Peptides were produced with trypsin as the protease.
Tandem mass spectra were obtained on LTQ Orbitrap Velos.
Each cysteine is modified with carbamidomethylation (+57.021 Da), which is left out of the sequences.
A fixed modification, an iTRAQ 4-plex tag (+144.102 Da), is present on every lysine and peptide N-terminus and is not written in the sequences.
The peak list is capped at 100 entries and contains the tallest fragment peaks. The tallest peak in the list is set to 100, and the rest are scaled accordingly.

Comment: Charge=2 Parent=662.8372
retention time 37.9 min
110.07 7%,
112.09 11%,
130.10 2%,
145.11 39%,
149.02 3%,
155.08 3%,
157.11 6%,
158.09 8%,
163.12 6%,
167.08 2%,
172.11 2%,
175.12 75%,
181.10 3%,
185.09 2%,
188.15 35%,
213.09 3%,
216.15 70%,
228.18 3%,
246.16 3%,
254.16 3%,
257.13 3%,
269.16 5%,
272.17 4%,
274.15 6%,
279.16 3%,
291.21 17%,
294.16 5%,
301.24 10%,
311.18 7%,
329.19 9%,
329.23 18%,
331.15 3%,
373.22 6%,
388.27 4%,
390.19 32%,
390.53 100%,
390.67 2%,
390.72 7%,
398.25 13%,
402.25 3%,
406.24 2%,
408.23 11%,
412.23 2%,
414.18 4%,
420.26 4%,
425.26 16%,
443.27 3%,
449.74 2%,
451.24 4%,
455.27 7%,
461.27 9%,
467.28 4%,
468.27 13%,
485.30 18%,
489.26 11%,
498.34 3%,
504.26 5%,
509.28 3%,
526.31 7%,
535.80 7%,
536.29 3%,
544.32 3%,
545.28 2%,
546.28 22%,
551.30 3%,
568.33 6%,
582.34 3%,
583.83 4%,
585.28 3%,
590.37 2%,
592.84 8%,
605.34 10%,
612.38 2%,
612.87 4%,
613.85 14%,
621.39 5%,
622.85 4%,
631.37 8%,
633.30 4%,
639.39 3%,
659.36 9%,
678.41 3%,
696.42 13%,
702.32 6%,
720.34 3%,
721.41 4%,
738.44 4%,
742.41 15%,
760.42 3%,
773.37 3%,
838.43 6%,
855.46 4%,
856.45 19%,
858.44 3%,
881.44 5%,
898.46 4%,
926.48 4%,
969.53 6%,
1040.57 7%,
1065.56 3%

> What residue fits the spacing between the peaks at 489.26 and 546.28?
The interval measures 57.02 and matches glycine (G), residue mass 57.02.

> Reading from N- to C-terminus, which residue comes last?
Arginine, i.e. R.

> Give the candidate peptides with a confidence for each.
AICGLT(ph)PGRR, high, 99%

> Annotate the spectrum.
175.12 = y1 +R | 485.30 = y4 +PGR | 216.15 = b1 +A | 329.23 = b2 +I | 489.26 = b3 +C | 546.28 = b4 +G | 659.36 = b5 +L | 157.11 = y1-H2O | 158.09 = y1-NH3 | 467.28 = y4-H2O | 468.27 = y4-NH3 | 568.33 = y5-H3PO4 | 738.44 = y7-H3PO4 | 898.46 = y8-H3PO4 | 449.74 = y8-H3PO4++ | 742.41 = b6-H3PO4 | 188.15 = a1 | 301.24 = a2 | 461.27 = a3 | 631.37 = a5 | 613.85 = parent-H3PO4++ | 155.08 = PG internal | 311.18 = PGR internal | 331.15 = ICG internal | 112.09 = imm(R-NH3) | 145.11 = whole tag